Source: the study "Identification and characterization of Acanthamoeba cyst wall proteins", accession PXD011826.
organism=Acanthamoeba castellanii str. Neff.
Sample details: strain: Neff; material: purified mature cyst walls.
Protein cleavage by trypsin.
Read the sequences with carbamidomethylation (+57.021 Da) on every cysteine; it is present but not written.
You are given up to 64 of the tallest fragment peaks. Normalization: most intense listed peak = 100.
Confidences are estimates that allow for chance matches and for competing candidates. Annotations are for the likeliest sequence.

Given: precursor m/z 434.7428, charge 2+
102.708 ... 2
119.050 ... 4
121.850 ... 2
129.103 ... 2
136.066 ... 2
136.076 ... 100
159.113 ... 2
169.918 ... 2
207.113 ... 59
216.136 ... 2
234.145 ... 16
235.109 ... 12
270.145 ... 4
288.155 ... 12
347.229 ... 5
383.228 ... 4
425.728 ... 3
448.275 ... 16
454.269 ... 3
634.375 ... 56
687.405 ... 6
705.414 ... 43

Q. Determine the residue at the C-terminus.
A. Lysine, symbol K.

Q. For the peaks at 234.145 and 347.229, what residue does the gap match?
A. Gap 113.084: leucine or isoleucine (L/I), residue mass 113.084.

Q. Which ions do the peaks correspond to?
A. y1-H2O at 129.103, imm(Y) at 136.076, a2 at 207.113, y2-H2O at 216.136, y2 at 234.145, b2 at 235.109, int SVT-H2O at 270.145, int SVT at 288.155, y3 at 347.229, y4 at 448.275, y6 at 634.375, y7-H2O at 687.405, y7 at 705.414

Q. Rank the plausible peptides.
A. YASVTLSK (prob. 98%)

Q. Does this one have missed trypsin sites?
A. Missed cleavages: none.

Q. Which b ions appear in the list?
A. b2.

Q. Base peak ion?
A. m/z 136.076 is imm(Y): the immonium ion of tyrosine.

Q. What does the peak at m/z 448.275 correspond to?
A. The peak at m/z 448.275 is assigned to y4, which represents the last 4 residues (TLSK), charge 1+.